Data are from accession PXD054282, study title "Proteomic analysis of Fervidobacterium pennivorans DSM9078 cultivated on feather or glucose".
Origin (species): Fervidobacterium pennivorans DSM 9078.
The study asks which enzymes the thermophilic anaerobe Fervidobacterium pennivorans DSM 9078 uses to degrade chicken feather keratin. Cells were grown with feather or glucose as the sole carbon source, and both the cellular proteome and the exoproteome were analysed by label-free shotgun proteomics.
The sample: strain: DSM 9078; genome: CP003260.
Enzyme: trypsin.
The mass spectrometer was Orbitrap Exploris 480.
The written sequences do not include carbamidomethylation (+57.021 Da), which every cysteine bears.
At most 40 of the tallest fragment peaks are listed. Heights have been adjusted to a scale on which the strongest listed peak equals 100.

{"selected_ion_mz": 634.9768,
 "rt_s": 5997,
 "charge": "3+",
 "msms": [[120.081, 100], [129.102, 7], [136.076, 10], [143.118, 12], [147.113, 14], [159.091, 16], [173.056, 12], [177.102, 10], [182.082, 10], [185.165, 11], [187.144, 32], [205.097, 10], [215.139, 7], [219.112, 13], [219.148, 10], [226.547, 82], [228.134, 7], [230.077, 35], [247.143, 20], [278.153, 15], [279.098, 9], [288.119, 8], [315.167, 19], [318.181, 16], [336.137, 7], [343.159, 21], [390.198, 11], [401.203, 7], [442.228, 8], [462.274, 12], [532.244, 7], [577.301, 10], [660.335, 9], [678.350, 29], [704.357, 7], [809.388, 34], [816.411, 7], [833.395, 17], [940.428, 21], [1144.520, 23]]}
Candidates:
1) DGGIVFAVGFMMTDALMK: 0.99
Mods: none | Formula: C85H135N19O24S3 | Calculated monoisotopic mass: 1901.9089 Da | Matched intensity: 67% | Bond coverage: 13 of 17 | From protein: ABC-type transport system, periplasmic component/surface lipoprotein (Ferpe_0004, H9U9H4) | Residues: 82-99
Ions assigned: 147.113 is y1+, 278.153 is y2+, 462.274 is y4+, 577.301 is y5+, 678.350 is y6+, 809.388 is y7+, 940.428 is y8+, 1144.520 is y10+, 173.056 is b2+, 230.077 is b3+, 343.159 is b4+, 442.228 is b5+, 660.335 is b7+, 129.102 is y1-H2O+, 315.167 is a4+, 177.102 is int. GF-CO, 205.097 is int. GF, 219.112 is int. FA, 219.148 is int. VF-CO, 228.134 is int. GGI, 247.143 is int. VF, 288.119 is int. TDA, 318.181 is int. VFA, 336.137 is int. GFM, 401.203 is int. TDAL, 120.081 is immonium F